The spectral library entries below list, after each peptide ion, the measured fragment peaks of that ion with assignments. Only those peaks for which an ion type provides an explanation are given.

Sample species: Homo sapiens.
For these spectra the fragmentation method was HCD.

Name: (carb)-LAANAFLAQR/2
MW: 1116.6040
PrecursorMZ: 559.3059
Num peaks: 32
115.0866 66 internal AA-CO
120.0808 124 immonium F
129.1021 877 a1+
143.0811 92 internal AA
157.0970 999 b1+
157.1329 151 internal LA-CO
158.0919 73 y1-NH3+
175.1188 308 y1+
185.1281 230 internal LA
186.0872 142 internal AN
200.1027 41 internal AQ
228.1340 944 b2+
257.1241 187 internal AAN
286.1516 75 y2-NH3+
299.1707 190 b3+
303.1771 121 y2+
328.1609 50 internal AANA
333.1544 81 internal NAF
357.1862 68 y3-NH3+
374.2145 299 y3+
413.2133 87 b4+
467.2228 39 b5-NH3+
484.2523 206 b5+
487.2984 396 y4+
634.3663 534 y5+
705.4036 398 y6+
802.4195 86 y7-NH3+
819.4460 616 y7+
873.4585 127 y8-NH3+
890.4828 425 y8+
944.4930 107 y9-NH3+
961.5203 362 y9+
Reliability: good

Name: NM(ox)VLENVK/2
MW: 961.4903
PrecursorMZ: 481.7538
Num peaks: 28
129.1028 68 y1-H2O+
130.0868 51 y1-NH3+
147.1132 101 y1+
185.1655 20 internal VL-CO
198.0879 138 b2-CH4SO+
213.1604 20 internal VL
215.1398 28 internal LE-CO
219.1164 36 internal M(ox)V-CO
243.1342 20 internal LE
245.0596 114 b2-NH3+
246.1818 53 y2+
247.1120 21 internal M(ox)V
262.0864 648 b2+
297.1566 97 b3-CH4SO+
343.1998 29 y3-NH3+
344.1277 35 b3-NH3+
357.1781 54 internal LEN
360.2262 137 y3+
361.1551 145 b3+
392.7325 32 y7-CH4SO++
424.7320 23 y7++
449.7556 46 parent-CH4SO++
456.2462 78 internal VLEN
471.2572 82 y4-H2O+
474.2405 29 b4+
489.2682 291 y4+
602.3526 999 y5+
701.4211 848 y6+
Reliability: firm